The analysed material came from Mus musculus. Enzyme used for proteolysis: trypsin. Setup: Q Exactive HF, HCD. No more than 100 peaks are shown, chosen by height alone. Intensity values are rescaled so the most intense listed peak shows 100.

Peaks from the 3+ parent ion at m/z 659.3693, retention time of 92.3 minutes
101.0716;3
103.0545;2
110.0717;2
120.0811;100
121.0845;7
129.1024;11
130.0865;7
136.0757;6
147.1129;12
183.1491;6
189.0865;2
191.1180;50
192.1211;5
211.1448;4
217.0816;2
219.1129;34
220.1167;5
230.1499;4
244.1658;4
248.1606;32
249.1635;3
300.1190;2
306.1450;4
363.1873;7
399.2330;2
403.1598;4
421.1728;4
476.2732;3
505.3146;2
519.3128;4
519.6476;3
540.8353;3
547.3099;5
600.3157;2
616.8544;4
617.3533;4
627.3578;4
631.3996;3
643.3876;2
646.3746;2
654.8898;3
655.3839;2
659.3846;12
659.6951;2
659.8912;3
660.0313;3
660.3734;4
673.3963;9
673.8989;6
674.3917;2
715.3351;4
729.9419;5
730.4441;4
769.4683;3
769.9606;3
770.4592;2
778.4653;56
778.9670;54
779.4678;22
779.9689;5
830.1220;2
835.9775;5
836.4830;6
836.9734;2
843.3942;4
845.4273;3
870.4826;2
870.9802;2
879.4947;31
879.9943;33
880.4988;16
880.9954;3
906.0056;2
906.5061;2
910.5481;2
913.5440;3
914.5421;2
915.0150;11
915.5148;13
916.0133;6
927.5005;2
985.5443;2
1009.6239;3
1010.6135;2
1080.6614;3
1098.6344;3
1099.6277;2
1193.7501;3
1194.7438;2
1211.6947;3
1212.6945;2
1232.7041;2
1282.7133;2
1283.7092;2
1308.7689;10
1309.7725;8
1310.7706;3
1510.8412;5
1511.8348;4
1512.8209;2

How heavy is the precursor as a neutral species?
Multiplying (m/z − 1.00728) by 3 gives a neutral mass of 1975.086 Da.

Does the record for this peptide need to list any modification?
None to report.

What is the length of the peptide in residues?
18 amino acid residues.

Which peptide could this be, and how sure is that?
1. FASDPILYRPVAVALDTK (prob. 0.99)

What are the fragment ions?
- y1, 147.1129
- y2, 248.1606
- y3, 363.1873
- y4, 476.2732
- y5, 547.3099
- y6, 646.3746
- y9, 913.5440
- y11, 1232.7041
- y11++, 616.8544
- y12++, 673.3963
- y13++, 729.9419
- y14++, 778.4653
- y15++, 835.9775
- y16++, 879.4947
- y17++, 915.0150
- b2, 219.1129
- b3, 306.1450
- b4, 421.1728
- y1-H2O, 129.1024
- y1-NH3, 130.0865
- y2-H2O, 230.1499
- y16-H2O++, 870.4826
- y17-H2O++, 906.0056
- b4-H2O, 403.1598
- a2, 191.1180
- internal PI-CO, 183.1491
- internal DT-CO, 189.0865
- internal PI, 211.1448
- internal DT, 217.0816
- internal SDP, 300.1190
- imm(F), 120.0811
- imm(Y), 136.0757
- imm(F) isotope, 121.0845
- a2 isotope, 192.1211
- b2 isotope, 220.1167
- y2 isotope, 249.1635
- y11++ isotope, 617.3533
- y12++ isotope, 673.8989
- y13++ isotope, 730.4441
- y14++ isotope, 778.9670
- y14++ 2nd isotope, 779.4678
- y14++ 3rd isotope, 779.9689
- y15++ isotope, 836.4830
- y16-H2O++ isotope, 870.9802
- y16++ isotope, 879.9943
- y16++ 2nd isotope, 880.4988
- y16++ 3rd isotope, 880.9954
- y17-H2O++ isotope, 906.5061
- y9 isotope, 914.5421
- y17++ isotope, 915.5148
- y17++ 2nd isotope, 916.0133

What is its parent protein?
Pyruvate kinase PKM (Pkm, P52480), residues 98 to 115.

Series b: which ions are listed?
b2, b3 and b4.